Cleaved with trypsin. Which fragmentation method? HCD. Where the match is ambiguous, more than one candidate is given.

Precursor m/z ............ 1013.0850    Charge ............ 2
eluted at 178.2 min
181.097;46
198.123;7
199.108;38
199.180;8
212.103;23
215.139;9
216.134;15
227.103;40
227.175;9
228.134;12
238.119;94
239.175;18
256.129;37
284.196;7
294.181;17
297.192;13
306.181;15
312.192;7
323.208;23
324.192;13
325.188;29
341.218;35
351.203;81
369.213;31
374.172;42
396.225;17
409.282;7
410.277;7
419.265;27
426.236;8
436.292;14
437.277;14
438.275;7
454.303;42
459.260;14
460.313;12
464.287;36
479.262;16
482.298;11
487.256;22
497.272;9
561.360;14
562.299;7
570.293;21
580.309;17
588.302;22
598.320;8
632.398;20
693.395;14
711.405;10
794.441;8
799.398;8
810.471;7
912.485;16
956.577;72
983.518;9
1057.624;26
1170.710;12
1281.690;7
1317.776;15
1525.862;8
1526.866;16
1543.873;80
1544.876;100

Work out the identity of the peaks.
460.313 -> y(4); 561.360 -> y(5) +T; 632.398 -> y(6) +A; 956.577 -> y(9) +PNI; 1057.624 -> y(10) +T; 1170.710 -> y(11) +L; 1317.776 -> y(12) +F; 1543.873 -> y(14) +PE; 369.213 -> b(4); 482.298 -> b(5) +L; 1525.862 -> y(14)-H2O; 351.203 -> b(4)-H2O; 464.287 -> b(5)-H2O; 341.218 -> a(4); 454.303 -> a(5); 238.119 -> internal GPT-H2O; 256.129 -> internal GPT; 294.181 -> internal PTL-H2O; 312.192 -> internal PTL; 325.188 -> internal PNI; 374.172 -> internal PEF; 396.225 -> internal PNIA; 426.236 -> internal LTPN; 459.260 -> internal FLTP; 487.256 -> internal LPEF; 497.272 -> internal PNIAT; 588.302 -> internal PEFLT; 598.320 -> internal PNIATT; 1544.876 -> y(14) 13C

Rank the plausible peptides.
LGPTLPEFLTPNIATTLVK
Probability: 0.99
Alternative assignments: n/a

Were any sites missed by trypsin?
No missed sites.

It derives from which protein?
Hydroxylamine reductase (hcp, Q8KBT4), residues 500 to 518.